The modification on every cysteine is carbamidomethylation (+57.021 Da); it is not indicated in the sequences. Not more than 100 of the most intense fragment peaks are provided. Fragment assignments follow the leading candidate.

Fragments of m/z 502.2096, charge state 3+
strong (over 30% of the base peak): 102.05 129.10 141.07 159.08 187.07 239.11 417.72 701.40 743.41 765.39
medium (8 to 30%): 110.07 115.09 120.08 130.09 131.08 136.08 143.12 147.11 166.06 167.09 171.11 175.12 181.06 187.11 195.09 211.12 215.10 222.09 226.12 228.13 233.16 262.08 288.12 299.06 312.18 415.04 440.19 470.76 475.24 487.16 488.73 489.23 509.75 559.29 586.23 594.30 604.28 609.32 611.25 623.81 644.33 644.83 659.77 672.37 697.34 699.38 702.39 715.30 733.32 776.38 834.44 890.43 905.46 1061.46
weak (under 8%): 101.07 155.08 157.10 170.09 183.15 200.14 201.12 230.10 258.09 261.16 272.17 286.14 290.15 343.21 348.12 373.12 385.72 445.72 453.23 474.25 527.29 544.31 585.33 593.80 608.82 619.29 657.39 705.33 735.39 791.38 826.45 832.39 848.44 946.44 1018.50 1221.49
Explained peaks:
| m/z | ion |
|---|---|
| 102.05 | imm. E |
| 110.07 | imm. H |
| 136.08 | imm. Y |
| 159.08 | a_2 |
| 175.12 | y_1 |
| 187.07 | b_2 |
| 312.18 | y_2 |
| 440.19 | y_10^3 |
| 475.24 | y_3 |
| 604.28 | y_4 |
| 611.25 | y_9^2 |
| 659.77 | y_10^2 |
| 733.32 | y_5 |
| 832.39 | y_6 |
| 946.44 | y_7 |
| 1061.46 | y_8 |
| 1221.49 | y_9 |
Sequence: ADPCDNVEEYHR (confidence 0.99)
Mods: only the fixed ones
Molecular formula: C61H89N19O24S
Bonds covered: 10 of 11
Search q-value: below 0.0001
Probably co-isolated: NM[Oxidation]ASELAPR (2+), giving b_2 262.08, y_2 272.17, y_3 343.21, y_5 585.33, y_6 672.37, y_7 743.41, y_8 890.43

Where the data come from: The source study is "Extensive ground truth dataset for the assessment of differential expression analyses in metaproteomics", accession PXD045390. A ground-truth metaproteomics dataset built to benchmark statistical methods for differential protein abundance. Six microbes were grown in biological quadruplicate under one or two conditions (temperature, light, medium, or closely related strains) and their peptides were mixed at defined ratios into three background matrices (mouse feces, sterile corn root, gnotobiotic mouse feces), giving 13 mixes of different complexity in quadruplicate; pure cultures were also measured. Digestion: trypsin. Acquired on Orbitrap Exploris 480 with HCD.